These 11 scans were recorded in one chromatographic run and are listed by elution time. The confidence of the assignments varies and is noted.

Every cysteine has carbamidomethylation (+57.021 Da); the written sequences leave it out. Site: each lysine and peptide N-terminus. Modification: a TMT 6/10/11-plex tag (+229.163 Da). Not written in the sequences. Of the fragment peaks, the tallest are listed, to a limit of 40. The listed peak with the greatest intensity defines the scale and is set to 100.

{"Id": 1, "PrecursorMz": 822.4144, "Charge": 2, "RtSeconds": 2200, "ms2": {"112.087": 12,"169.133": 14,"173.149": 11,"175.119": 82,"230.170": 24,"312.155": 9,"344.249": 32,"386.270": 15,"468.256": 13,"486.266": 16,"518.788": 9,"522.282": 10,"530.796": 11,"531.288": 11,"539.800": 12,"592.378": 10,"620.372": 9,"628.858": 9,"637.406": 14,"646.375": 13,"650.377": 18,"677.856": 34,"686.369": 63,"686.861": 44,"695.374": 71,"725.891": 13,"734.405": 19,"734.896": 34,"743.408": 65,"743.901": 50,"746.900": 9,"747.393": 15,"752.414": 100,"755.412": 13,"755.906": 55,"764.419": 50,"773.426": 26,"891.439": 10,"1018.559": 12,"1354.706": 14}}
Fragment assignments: 175.119 = y1, 486.266 = y4, 386.270 = b1, 620.372 = b3, 468.256 = y4-H2O, 752.414 = y6-H2O, 530.796 = b7-H3PO4²⁺, 628.858 = b9-H3PO4²⁺, 686.369 = b10-H3PO4²⁺, 592.378 = a3, 773.426 = p-H3PO4²⁺, 312.155 = internal PVD, 112.087 = imm R-NH3, 230.170 = cleaved tag
Peptide: RSFSS[Phospho]QRPVDR (confidence 0.65) or RSFS[Phospho]SQRPVDR (confidence 0.30)
The site of the modification is ambiguous.

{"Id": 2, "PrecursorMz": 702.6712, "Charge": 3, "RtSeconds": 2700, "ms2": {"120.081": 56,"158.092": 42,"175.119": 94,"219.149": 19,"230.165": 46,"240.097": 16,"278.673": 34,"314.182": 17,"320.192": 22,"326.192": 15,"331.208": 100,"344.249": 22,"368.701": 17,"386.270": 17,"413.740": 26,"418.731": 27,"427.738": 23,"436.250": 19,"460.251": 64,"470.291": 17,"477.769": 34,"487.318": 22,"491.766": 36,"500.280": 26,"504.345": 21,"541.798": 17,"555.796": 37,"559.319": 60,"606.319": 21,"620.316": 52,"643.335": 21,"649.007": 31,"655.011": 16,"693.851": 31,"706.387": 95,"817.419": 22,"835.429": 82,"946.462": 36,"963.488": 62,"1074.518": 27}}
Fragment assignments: 175.119 = y1, 331.208 = y3, 460.251 = y4, 559.319 = y5, 706.387 = y6, 386.270 = b1, 487.318 = b2, 158.092 = y1-NH3, 314.182 = y3-NH3, 470.291 = b2-NH3, 278.673 = b3-H3PO4²⁺, 817.419 = b6-H3PO4, 120.081 = imm F
Peptide: RTS[Phospho]M[Oxidation]GGTQQQFVEGVR (confidence 0.75) or RTSM[Oxidation]GGT[Phospho]QQQFVEGVR (confidence 0.20)
The site of the modification is ambiguous.

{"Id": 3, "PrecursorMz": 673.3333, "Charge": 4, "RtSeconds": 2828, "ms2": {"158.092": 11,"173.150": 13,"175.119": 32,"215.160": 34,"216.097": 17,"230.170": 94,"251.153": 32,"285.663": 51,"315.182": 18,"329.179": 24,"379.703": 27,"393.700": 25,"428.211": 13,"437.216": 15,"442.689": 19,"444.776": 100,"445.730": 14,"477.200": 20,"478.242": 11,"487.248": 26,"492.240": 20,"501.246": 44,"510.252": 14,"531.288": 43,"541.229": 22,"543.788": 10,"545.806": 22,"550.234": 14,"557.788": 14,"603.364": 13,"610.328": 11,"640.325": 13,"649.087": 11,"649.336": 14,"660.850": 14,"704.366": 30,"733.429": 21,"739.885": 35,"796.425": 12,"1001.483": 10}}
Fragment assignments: 175.119 = y1, 531.288 = y5, 444.776 = y6²⁺, 545.806 = y8²⁺, 610.328 = y9²⁺, 660.850 = y10²⁺, 704.366 = y11²⁺, 739.885 = y12²⁺, 796.425 = y13²⁺, 251.153 = b2²⁺, 442.689 = b5²⁺, 550.234 = b7²⁺, 158.092 = y1-NH3, 285.663 = b3-H3PO4²⁺, 329.179 = b4-H3PO4²⁺, 393.700 = b5-H3PO4²⁺, 437.216 = b6-H3PO4²⁺, 477.200 = b6-H2O²⁺, 1001.483 = b7-H3PO4, 501.246 = b7-H3PO4²⁺, 541.229 = b7-H2O²⁺, 557.788 = b8-H3PO4²⁺, 216.097 = internal SQ, 230.170 = cleaved tag
Peptide: RDS[Phospho]SESQLASTESDKPTTGR (confidence 0.85) or RDSS[Phospho]ESQLASTESDKPTTGR (confidence 0.10)
The site of the modification is ambiguous.
Calculated mass: 2689.2962 Da; Precursor mass error: +2.9 ppm; Bonds covered: 11 of 19

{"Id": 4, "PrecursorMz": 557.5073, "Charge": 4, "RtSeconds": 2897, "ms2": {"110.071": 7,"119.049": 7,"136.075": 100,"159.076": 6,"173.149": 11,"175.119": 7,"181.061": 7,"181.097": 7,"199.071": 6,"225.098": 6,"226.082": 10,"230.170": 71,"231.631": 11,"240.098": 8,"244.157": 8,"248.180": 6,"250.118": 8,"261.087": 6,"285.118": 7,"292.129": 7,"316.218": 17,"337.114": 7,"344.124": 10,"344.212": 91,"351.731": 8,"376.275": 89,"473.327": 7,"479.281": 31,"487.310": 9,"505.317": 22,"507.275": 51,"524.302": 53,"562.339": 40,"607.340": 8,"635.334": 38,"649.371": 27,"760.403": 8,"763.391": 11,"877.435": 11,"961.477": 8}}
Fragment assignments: 376.275 = y1, 505.317 = y2, 562.339 = y3, 649.371 = y4, 344.212 = b1, 507.275 = b2, 635.334 = b3, 763.391 = b4, 877.435 = b5, 487.310 = y2-H2O, 244.157 = y2-H2O²⁺, 760.403 = y5-H2O, 961.477 = y7-H3PO4, 316.218 = a1, 479.281 = a2, 607.340 = a3, 292.129 = internal YQ, 136.075 = imm Y, 230.170 = cleaved tag
Peptide: NYQQNYQNS[Phospho]ESGEK (confidence 0.80) or NYQQNY[Phospho]QNSESGEK (confidence 0.20)
The site of the modification is ambiguous.

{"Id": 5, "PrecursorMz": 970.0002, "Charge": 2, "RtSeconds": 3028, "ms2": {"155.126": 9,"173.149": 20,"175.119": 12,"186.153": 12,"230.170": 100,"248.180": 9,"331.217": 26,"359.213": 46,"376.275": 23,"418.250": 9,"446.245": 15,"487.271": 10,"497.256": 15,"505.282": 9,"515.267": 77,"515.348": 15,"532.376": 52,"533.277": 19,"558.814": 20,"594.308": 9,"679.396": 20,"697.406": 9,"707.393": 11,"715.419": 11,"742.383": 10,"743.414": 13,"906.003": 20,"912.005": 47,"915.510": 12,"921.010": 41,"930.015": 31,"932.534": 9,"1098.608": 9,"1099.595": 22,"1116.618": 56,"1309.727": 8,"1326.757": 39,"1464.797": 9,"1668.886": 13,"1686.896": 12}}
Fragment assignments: 376.275 = y1, 532.376 = y2, 932.534 = y6, 1116.618 = y8, 558.814 = y8²⁺, 1326.757 = y10, 359.213 = b1, 446.245 = b2, 515.348 = y2-NH3, 915.510 = y6-NH3, 1098.608 = y8-H2O, 1099.595 = y8-NH3, 1309.727 = y10-NH3, 515.267 = b3-H3PO4, 331.217 = a1, 418.250 = a2, 921.010 = p-H3PO4²⁺, 230.170 = cleaved tag
Peptide: ESS[Phospho]PIPSPTSDRK (confidence 0.99)
Calculated mass: 1937.9865 Da; Precursor mass error: -0.3 ppm; Bonds covered: 7 of 12

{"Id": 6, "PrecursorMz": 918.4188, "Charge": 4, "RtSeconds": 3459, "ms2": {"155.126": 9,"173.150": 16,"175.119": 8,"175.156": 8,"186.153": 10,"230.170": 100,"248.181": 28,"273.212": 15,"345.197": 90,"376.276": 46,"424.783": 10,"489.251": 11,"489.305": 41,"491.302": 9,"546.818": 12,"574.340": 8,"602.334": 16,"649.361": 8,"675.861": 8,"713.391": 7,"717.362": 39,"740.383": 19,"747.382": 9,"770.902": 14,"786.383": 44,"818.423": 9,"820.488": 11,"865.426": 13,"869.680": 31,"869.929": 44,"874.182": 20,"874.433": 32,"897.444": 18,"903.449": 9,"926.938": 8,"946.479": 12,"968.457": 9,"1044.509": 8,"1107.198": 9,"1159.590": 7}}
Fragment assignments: 376.276 = y1, 491.302 = y2, 424.783 = y3²⁺, 489.305 = y4²⁺, 546.818 = y5²⁺, 675.861 = y7²⁺, 740.383 = y8²⁺, 926.938 = y11²⁺, 602.334 = y6-H2O²⁺, 968.457 = y12-H3PO4²⁺, 717.362 = internal DEKD, 230.170 = cleaved tag
Peptide: NGSLDS[Phospho]PGKQDT[Phospho]EEDEEEDEKDK (confidence 0.50) or NGS[Phospho]LDS[Phospho]PGKQDTEEDEEEDEKDK (confidence 0.30) or NGS[Phospho]LDSPGKQDT[Phospho]EEDEEEDEKDK (confidence 0.05)
The site of the modification is ambiguous.

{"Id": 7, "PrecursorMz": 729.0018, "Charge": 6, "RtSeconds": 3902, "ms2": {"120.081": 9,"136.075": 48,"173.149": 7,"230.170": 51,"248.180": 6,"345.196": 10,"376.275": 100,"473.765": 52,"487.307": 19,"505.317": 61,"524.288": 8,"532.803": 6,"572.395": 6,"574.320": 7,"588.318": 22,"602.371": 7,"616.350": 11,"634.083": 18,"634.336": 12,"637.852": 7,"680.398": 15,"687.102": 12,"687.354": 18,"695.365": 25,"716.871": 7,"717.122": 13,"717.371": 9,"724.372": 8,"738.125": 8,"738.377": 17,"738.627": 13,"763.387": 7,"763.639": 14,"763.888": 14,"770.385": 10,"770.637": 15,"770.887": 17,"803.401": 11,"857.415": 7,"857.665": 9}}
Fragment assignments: 376.275 = y1, 505.317 = y2, 345.196 = b1, 473.765 = b4²⁺, 524.288 = b5²⁺, 588.318 = b6²⁺, 637.852 = b7²⁺, 695.365 = b8²⁺, 803.401 = b10²⁺, 487.307 = y2-H2O, 616.350 = y3-H2O, 120.081 = imm F, 136.075 = imm Y, 230.170 = cleaved tag
Peptide: DKEDTQVDSEARPMKDETFGEY[Phospho]S[Phospho]DNEEK (confidence 0.30) or DKEDTQVDSEARPMKDET[Phospho]FGEYS[Phospho]DNEEK (confidence 0.25) or DKEDTQVDSEARPMKDET[Phospho]FGEY[Phospho]SDNEEK (confidence 0.20) or DKEDTQVDS[Phospho]EARPMKDETFGEYS[Phospho]DNEEK (confidence 0.05)
The site of the modification is ambiguous.

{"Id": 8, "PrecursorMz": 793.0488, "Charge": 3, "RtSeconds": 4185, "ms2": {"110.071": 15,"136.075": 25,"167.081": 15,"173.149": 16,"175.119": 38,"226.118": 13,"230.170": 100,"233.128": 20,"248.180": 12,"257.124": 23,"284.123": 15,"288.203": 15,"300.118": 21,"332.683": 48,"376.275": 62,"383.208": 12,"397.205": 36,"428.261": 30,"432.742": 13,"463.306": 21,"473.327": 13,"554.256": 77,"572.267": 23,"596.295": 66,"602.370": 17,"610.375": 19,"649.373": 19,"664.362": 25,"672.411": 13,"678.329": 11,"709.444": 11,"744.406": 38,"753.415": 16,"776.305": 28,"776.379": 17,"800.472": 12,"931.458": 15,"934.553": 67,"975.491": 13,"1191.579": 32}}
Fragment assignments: 175.119 = y1, 288.203 = y2, 664.362 = b3, 332.683 = b3²⁺, 397.205 = b4²⁺, 1191.579 = b8, 596.295 = b8²⁺, 975.491 = y8-H3PO4, 776.379 = b4-NH3, 300.118 = internal PSD, 136.075 = imm Y, 230.170 = cleaved tag
Peptide: RYDEVPSDLPYQDTT[Phospho]IR (confidence 0.45) or RYDEVPSDLPYQDT[Phospho]TIR (confidence 0.40)
The site of the modification is ambiguous.

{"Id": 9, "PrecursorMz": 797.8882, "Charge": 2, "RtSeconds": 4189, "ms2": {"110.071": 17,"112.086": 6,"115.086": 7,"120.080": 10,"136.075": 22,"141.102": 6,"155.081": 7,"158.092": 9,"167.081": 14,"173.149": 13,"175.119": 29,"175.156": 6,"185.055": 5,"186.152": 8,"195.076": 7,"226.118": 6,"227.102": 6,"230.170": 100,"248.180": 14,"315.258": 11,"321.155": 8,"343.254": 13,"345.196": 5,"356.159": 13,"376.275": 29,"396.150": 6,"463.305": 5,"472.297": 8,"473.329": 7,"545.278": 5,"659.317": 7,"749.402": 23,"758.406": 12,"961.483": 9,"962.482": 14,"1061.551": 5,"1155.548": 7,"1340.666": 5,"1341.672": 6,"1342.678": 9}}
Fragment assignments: 175.119 = y1, 343.254 = b1, 472.297 = b2, 158.092 = y1-NH3, 321.155 = y2-NH3, 961.483 = b7-H3PO4, 315.258 = a1, 112.086 = imm R-NH3, 136.075 = imm Y, 230.170 = cleaved tag
Peptide: IEEGT[Phospho]YGVVYR (confidence 0.75) or IEEGTY[Phospho]GVVYR (confidence 0.15)
The site of the modification is ambiguous.

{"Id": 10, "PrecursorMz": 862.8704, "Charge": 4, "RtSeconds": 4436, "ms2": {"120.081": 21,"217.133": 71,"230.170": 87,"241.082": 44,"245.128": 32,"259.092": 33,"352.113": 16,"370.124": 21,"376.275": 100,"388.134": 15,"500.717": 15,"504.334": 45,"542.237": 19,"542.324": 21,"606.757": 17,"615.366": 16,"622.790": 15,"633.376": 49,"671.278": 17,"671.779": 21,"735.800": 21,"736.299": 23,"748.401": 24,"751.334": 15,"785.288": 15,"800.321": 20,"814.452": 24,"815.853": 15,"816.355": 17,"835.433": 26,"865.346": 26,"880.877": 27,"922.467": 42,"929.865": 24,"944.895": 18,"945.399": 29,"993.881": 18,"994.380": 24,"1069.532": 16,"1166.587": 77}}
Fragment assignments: 376.275 = y1, 504.334 = y2, 633.376 = y3, 748.401 = y4, 835.433 = y5, 922.467 = y6, 1069.532 = y7, 1166.587 = y8, 500.717 = b7²⁺, 615.366 = y3-H2O, 542.324 = b3-H3PO4, 542.237 = b8-H3PO4²⁺, 606.757 = b9-H3PO4²⁺, 671.278 = b10-H3PO4²⁺, 735.800 = b11-H3PO4²⁺, 800.321 = b12-H3PO4²⁺, 993.881 = b15-H3PO4²⁺, 217.133 = internal PF-CO, 241.082 = internal EE-H2O, 245.128 = internal PF, 259.092 = internal EE, 370.124 = internal EEE-H2O, 388.134 = internal EEE, 120.081 = imm F, 230.170 = cleaved tag, 671.779 = b10-H3PO4²⁺ iso1, 736.299 = b11-H3PO4²⁺ iso1, 994.380 = b15-H3PO4²⁺ iso1
Peptide: RS[Phospho]STSGDT[Phospho]EEEEEEEVVPFSSDEQK (confidence 0.25) or RSS[Phospho]TSGDT[Phospho]EEEEEEEVVPFSSDEQK (confidence 0.25) or RSSTS[Phospho]GDT[Phospho]EEEEEEEVVPFSSDEQK (confidence 0.20) or RSST[Phospho]SGDT[Phospho]EEEEEEEVVPFSSDEQK (confidence 0.10)
The site of the modification is ambiguous.

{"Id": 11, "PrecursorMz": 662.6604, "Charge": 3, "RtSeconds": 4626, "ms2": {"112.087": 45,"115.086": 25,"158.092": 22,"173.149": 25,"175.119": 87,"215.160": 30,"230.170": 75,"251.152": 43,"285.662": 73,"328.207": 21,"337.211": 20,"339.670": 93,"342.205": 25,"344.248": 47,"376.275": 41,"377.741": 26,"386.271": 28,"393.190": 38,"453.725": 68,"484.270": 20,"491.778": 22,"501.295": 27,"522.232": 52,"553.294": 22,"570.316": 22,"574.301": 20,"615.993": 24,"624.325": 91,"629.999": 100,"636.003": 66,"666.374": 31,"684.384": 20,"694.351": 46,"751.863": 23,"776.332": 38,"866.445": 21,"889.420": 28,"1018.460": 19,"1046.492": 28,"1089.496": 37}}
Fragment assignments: 175.119 = y1, 393.190 = y3, 522.232 = y4, 339.670 = y5²⁺, 453.725 = y7²⁺, 386.271 = b1, 501.295 = b2, 251.152 = b2²⁺, 158.092 = y1-NH3, 776.332 = y6-NH3, 889.420 = y7-NH3, 1018.460 = y8-NH3, 1089.496 = y9-NH3, 694.351 = y12-H3PO4²⁺, 751.863 = y13-H3PO4²⁺, 484.270 = b2-NH3, 570.316 = b3-H3PO4, 285.662 = b3-H3PO4²⁺, 342.205 = b4-H3PO4²⁺, 491.778 = b7-H3PO4²⁺, 629.999 = p-H3PO4³⁺, 112.087 = imm R-NH3, 230.170 = cleaved tag
Peptide: RDS[Phospho]IVAELDREMSR (confidence 0.99)
Calculated mass: 1984.9604 Da; Precursor mass error: -0.5 ppm; Bonds covered: 7 of 13; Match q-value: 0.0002

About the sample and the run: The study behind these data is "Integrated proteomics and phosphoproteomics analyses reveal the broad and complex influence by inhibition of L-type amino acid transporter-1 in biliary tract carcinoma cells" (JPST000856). Derived from Homo sapiens. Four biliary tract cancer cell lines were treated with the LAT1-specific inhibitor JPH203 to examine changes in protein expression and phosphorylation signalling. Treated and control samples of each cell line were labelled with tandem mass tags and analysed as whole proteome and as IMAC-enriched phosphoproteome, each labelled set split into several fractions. Sample details: strain: HuCCT1; material: biliary tract cancer cells; extract: IMAC phosphopeptide enrichment. Proteins were subjected to digestion with trypsin. Source instrument: Q Exactive.